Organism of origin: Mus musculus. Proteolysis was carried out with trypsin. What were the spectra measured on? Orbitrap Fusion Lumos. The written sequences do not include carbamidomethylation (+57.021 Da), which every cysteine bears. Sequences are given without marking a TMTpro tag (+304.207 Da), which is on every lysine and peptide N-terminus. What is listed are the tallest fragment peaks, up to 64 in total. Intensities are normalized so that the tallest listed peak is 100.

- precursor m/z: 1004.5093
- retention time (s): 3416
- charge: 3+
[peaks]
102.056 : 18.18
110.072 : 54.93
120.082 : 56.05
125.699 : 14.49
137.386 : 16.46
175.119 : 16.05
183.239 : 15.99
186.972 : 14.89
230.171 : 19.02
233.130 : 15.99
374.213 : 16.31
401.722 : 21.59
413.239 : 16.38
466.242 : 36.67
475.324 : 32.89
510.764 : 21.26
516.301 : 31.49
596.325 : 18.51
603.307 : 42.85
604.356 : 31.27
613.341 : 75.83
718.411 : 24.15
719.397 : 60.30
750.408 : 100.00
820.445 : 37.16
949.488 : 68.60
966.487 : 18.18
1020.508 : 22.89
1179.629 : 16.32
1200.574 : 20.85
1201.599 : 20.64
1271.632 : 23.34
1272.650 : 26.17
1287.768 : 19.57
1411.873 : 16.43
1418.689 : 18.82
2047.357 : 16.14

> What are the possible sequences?
AVEDTEAQGFAGLFAAYTDHPPPFR (high, 99%)

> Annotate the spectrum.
[(750.408, "y6"), (613.341, "y5"), (949.488, "b6"), (719.397, "b4"), (120.082, "immonium F"), (110.072, "immonium H"), (820.445, "b5"), (475.324, "b2"), (516.301, "y4"), (604.356, "b3"), (1271.632, "y11"), (1020.508, "b7"), (1200.574, "y10"), (1418.689, "y12"), (596.325, "y5-NH3"), (102.056, "immonium E"), (966.487, "y8"), (175.119, "y1")]

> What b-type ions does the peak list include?
b2, b3, b4, b5, b6 and b7.

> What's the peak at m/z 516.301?
The ion y4 gives the peak at m/z 516.301; it corresponds to the last 4 residues (PPFR), charge 1+.

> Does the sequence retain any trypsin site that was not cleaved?
Missed cleavages: none.